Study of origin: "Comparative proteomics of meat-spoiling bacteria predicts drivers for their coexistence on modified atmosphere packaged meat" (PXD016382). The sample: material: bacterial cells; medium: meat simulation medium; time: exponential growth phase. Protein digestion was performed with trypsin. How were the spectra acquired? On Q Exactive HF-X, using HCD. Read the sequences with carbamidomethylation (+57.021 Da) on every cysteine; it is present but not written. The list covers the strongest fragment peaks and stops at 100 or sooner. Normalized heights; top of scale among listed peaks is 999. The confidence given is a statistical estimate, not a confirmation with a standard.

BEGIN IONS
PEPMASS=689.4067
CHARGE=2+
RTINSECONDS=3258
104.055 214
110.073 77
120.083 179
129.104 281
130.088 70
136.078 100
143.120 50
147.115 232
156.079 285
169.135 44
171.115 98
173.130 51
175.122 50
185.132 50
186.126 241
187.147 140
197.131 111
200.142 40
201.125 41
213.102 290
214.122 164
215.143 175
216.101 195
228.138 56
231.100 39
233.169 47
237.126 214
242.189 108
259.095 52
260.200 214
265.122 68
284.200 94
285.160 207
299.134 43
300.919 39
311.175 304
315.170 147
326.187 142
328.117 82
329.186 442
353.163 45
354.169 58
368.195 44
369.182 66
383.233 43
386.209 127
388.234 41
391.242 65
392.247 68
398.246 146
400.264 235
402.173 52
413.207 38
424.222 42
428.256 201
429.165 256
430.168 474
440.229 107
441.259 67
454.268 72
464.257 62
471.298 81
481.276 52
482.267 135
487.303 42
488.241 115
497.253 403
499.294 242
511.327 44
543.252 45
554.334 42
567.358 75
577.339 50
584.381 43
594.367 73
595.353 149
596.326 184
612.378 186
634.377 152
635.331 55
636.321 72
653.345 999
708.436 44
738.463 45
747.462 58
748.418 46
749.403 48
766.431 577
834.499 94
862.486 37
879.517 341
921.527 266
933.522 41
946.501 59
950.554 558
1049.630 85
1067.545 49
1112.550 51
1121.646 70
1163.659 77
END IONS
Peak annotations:
- immonium H, 110.07
- int VA-CO, 143.12
- y1, 156.08
- int VA, 171.12
- int AL, 185.13
- int NV-CO, 186.13
- a2, 187.15
- b2-H2O, 197.13
- int NL-CO, 200.14
- y2, 213.10
- int NV, 214.12
- b2, 215.14
- int TN, 216.10
- int NL, 228.14
- int VAL, 284.20
- int NVA, 285.16
- b3-H2O, 311.18
- int TNV, 315.17
- y3, 326.19
- b3, 329.19
- int TNVA, 386.21
- int NVAL, 398.25
- a4, 400.26
- b4, 428.26
- y4, 440.23
- a5, 471.30
- b5-NH3, 482.27
- y5, 497.25
- b5, 499.29
- a6, 584.38
- b6-H2O, 594.37
- b6-NH3, 595.35
- y6, 596.33
- b6, 612.38
- y7-NH3, 636.32
- y7, 653.35
- b7-NH3, 708.44
- y8-NH3, 749.40
- y8, 766.43
- y9-NH3, 862.49
- y9, 879.52
- y10-NH3, 933.52
- y10, 950.55
- y11, 1049.63
- y12, 1163.66
Match: LTNVALIGVGNLGH
Confidence: almost certain
PTMs: none | Formula: C61H104N18O18 | Monoisotopic mass: 1376.7776 Da | Explained intensity: 63% | Observed mass: 1376.799 Da | Termini: one end was not made by the enzyme | Order taken from the database: L1-T2